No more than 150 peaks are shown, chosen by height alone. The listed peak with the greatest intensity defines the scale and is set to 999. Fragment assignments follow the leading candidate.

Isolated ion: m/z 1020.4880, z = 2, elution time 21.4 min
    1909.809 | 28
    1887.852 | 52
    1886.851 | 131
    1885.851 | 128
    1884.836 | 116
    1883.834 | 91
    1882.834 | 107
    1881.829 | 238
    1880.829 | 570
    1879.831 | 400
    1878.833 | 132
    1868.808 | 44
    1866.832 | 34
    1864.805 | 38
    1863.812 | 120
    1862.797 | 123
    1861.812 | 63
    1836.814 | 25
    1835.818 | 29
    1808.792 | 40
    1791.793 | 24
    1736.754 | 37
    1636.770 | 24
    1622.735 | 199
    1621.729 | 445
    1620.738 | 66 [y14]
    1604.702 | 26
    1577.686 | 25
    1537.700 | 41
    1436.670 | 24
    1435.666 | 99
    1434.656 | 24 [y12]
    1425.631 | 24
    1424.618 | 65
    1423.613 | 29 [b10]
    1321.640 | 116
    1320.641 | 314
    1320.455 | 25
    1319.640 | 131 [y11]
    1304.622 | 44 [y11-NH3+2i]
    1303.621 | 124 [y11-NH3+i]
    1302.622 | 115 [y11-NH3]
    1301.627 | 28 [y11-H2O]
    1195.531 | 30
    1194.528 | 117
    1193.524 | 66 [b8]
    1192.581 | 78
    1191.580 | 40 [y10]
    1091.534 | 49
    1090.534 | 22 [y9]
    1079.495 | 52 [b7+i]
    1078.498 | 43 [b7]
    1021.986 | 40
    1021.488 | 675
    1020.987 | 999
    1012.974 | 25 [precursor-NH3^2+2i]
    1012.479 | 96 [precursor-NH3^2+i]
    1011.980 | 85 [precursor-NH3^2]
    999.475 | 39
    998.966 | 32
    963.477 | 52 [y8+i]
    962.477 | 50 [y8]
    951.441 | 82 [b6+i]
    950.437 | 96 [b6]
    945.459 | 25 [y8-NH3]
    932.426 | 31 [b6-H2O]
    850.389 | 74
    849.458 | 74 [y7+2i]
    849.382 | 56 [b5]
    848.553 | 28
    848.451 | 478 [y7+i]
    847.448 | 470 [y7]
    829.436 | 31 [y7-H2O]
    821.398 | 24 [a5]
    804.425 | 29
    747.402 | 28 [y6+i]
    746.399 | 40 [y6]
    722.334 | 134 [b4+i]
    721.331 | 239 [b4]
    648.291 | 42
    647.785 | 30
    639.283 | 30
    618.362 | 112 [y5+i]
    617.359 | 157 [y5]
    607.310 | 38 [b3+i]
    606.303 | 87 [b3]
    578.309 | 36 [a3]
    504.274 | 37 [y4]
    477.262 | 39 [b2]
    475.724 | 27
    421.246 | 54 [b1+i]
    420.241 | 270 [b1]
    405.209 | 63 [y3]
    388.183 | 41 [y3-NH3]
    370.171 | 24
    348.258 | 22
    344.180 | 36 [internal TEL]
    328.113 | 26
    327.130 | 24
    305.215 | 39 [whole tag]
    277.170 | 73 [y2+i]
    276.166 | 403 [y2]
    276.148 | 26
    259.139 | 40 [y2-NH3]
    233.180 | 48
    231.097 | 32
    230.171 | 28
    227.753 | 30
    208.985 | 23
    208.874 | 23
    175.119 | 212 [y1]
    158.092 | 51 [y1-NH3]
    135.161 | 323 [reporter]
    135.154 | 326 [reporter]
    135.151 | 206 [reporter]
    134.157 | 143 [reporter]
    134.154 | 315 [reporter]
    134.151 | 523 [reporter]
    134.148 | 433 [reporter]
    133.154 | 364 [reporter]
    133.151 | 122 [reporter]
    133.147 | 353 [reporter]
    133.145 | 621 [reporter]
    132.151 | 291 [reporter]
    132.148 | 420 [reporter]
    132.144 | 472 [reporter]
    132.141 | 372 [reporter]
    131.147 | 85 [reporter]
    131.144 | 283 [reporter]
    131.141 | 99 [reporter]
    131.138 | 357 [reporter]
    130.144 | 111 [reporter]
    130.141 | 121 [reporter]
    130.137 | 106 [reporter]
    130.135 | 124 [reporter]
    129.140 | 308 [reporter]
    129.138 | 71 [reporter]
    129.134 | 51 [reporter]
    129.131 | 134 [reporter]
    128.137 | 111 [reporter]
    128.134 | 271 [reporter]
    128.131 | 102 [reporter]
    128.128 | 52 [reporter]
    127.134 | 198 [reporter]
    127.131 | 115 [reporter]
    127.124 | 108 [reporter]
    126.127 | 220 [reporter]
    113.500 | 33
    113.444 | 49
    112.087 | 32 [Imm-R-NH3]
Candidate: [TMTpro]-DGEDQTQDTELVETR - 0.99
Chemical formula: C76[13C]7H135N21[15N]2O36; Calculated monoisotopic mass: 2038.9616 Da; Share of listed intensity explained: 66%; Bond coverage: 14 of 14; Neutral mass: 2038.961 Da; Residues whose order the peaks leave open: none

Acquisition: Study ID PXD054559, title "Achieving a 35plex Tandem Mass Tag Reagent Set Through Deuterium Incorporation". The material is from Homo sapiens. Conditions of this sample: material: cells. Proteins were digested with trypsin. MS2 fragmentation method: HCD.